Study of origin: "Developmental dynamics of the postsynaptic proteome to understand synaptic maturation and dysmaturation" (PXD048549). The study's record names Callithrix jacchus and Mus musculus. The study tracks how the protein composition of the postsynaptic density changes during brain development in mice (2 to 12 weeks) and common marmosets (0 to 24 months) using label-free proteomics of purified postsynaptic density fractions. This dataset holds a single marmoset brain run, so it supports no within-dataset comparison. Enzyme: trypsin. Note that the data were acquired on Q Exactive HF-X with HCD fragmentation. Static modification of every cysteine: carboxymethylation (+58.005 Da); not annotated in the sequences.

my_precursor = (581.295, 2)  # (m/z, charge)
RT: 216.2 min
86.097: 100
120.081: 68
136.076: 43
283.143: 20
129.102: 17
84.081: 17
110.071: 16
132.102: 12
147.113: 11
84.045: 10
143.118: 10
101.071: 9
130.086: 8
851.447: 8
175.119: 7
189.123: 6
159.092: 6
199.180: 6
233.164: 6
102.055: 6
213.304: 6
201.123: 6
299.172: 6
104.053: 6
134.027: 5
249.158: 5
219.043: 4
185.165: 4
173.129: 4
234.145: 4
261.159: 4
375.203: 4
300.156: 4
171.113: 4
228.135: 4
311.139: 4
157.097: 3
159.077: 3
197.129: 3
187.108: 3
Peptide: no reliable match
Precursor neutral mass: 1160.575 Da